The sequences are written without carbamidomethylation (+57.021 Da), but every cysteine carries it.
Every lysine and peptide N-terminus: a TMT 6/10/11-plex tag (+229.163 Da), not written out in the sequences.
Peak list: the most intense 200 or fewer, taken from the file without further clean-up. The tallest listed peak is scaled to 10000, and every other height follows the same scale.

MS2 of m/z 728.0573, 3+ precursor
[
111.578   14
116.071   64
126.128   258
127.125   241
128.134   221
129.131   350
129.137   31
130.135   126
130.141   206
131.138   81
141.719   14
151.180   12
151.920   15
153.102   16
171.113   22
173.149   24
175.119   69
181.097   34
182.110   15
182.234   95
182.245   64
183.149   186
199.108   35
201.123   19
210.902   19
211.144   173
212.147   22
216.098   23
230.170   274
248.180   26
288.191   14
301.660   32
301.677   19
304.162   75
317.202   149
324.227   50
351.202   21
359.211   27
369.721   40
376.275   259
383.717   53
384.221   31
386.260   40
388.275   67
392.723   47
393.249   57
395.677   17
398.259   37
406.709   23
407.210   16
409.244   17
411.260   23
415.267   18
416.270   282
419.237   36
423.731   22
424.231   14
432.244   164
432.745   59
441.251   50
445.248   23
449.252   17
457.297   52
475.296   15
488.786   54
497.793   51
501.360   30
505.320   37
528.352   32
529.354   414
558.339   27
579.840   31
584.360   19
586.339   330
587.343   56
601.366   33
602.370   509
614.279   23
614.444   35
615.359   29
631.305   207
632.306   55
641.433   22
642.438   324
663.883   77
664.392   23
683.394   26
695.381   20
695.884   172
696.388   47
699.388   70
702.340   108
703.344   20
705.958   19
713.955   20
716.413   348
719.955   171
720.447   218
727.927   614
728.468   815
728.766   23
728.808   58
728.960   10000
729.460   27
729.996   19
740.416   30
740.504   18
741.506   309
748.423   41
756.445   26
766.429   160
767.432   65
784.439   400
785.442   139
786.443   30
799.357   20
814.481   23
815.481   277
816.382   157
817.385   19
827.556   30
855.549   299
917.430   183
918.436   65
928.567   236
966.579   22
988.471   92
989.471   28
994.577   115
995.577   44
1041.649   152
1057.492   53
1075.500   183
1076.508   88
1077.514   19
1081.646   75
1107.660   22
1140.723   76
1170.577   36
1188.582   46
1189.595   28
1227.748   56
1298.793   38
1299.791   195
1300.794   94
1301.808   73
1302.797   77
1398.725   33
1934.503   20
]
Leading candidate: GVAEPTPLLSATNAPTEER
Conf.: 99%
Competing matches: -
Modified residues: only the fixed ones | Theoretical neutral mass: 2181.1480 Da | Error: +0.9 ppm | Measured neutral mass: 2181.150 Da
Interpreted peaks:
* 126.128 = reporter ion
* 127.125 = reporter ion
* 128.134 = reporter ion
* 129.131 = reporter ion
* 129.137 = reporter ion
* 130.135 = reporter ion
* 130.141 = reporter ion
* 131.138 = reporter ion
* 175.119 = y1
* 230.170 = intact tag
* 304.162 = y2
* 324.227 = PLL internal
* 386.260 = b2
* 409.244 = PTPL internal
* 411.260 = PLLS internal
* 457.297 = b3
* 586.339 = b4
* 587.343 = b4 isotope
* 614.279 = y5-NH3
* 631.305 = y5
* 632.306 = y5 isotope
* 683.394 = b5
* 702.340 = y6
* 703.344 = y6 isotope
* 756.445 = a6
* 766.429 = b6-H2O
* 767.432 = b6-H2O isotope
* 784.439 = b6
* 785.442 = b6 isotope
* 786.443 = b6 2nd isotope
* 799.357 = y7-NH3
* 816.382 = y7
* 817.385 = y7 isotope
* 917.430 = y8
* 918.436 = y8 isotope
* 966.579 = a8
* 988.471 = y9
* 989.471 = y9 isotope
* 994.577 = b8
* 995.577 = b8 isotope
* 1057.492 = y10-H2O
* 1075.500 = y10
* 1076.508 = y10 isotope
* 1077.514 = y10 2nd isotope
* 1107.660 = b9
* 1170.577 = y11-H2O
* 1188.582 = y11
* 1189.595 = y11 isotope
* 1398.725 = y13

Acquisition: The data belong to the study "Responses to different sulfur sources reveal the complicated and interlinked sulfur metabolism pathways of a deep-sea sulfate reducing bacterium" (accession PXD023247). The sample was obtained from Oceanidesulfovibrio marinus. Conditions of this sample: run type: fraction series; strain: CS1; material: cells. The peptides come from proteins digested with trypsin. Acquisition: HCD on Q Exactive Plus.